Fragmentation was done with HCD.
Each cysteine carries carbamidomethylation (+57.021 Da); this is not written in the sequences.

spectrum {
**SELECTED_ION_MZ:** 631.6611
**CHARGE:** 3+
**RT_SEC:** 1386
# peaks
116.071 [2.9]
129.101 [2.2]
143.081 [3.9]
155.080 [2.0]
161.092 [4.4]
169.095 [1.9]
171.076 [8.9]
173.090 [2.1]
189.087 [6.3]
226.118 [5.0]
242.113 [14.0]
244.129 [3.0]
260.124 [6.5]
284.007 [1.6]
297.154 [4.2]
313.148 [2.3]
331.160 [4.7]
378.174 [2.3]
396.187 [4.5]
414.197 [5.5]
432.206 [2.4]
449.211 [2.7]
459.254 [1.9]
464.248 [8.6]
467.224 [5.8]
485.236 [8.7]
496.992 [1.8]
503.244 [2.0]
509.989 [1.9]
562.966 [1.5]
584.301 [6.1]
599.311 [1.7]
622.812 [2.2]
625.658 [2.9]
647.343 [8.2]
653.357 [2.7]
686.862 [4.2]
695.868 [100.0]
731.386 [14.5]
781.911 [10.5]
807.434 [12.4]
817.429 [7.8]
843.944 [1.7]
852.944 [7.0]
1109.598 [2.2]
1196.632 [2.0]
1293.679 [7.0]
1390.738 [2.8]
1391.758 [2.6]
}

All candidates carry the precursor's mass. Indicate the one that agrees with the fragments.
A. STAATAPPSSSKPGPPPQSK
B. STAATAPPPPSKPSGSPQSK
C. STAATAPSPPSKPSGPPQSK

Candidate A: STAATAPPSSSKPGPPPQSK. How many b and y ions does each candidate match? 18 for A, 15 for B and 15 for C.

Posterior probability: 0.99
Fragment assignments:
y1-H2O+: 129.101
internal AA: 143.081
internal PG: 155.080
a2+: 161.092
internal AP: 169.095
b2-H2O+: 171.076
y3-NH3++: 173.090
b2+: 189.087
internal PQ: 226.118
b3-H2O+: 242.113
internal TAA: 244.129
b3+: 260.124
b4-H2O+: 313.148
b4+: 331.160
b5-H2O+: 414.197
b5+: 432.206
y4+: 459.254
b6-H2O+: 485.236
b6+: 503.244
internal PPSSSK: 584.301
precursor-H2O+++: 625.658
y13++: 647.343
y6+: 653.357
y14-H2O++: 686.862
y14++: 695.868
y15++: 731.386
y16++: 781.911
y8+: 807.434
y17++: 817.429
y18-H2O++: 843.944
y18++: 852.944
y11+: 1109.598
y12+: 1196.632
y13+: 1293.679
y14+: 1390.738